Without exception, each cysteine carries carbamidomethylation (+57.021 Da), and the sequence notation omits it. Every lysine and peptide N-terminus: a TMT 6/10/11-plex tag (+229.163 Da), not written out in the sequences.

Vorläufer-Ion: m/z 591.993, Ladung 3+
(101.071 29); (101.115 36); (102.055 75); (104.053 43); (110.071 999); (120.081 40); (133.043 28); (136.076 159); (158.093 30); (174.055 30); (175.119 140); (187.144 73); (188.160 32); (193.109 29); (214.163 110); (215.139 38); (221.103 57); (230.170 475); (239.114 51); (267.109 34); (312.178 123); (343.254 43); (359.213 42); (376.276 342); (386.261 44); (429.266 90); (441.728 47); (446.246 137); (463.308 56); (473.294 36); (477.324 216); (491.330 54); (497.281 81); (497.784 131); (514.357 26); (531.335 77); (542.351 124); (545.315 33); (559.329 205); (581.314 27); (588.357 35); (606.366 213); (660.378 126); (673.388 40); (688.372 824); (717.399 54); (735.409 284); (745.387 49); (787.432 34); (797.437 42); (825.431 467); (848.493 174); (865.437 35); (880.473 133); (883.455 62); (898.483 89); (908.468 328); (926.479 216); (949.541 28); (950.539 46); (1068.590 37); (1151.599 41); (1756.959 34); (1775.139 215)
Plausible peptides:
* ESLEHTLEETK [99%]
Protein match: Keratin, type I cytoskeletal 20 (KRT20, P35900); Residues whose order the peaks leave open: none
Peak annotations: 110.071 Imm-H; 688.372 b4; 230.170 cleaved tag; 825.431 b5; 376.276 y1; 908.468 b6-H2O; 735.409 y4; 926.479 b6; 477.324 y2; 606.366 y3; 559.329 b3; 848.493 y5; 446.246 b2; 660.378 a4; 898.483 a6; 531.335 a3; 102.055 Imm-E; 187.144 internal-TL-CO; 221.103 internal-HT-H2O; 717.399 y4-H2O; 239.114 internal-HT; 359.213 b1; 797.437 a5; 215.139 internal-TL; 1068.590 y7-H2O; 588.357 y3-H2O; 267.109 internal-EH; 949.541 y6

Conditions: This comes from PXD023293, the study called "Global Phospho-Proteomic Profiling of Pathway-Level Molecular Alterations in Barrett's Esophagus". Species of origin: Homo sapiens. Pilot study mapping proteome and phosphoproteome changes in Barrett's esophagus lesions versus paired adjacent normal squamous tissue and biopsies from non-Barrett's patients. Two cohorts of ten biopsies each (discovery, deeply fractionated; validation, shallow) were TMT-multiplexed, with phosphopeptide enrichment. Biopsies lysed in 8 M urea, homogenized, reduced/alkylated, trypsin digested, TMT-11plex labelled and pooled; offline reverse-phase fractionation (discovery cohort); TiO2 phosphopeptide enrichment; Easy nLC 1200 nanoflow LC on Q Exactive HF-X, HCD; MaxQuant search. Proteins were proteolysed with trypsin. Note that the instrument was Q Exactive HF-X. Fragments with a clear isotope pattern were recalculated as singly charged ions.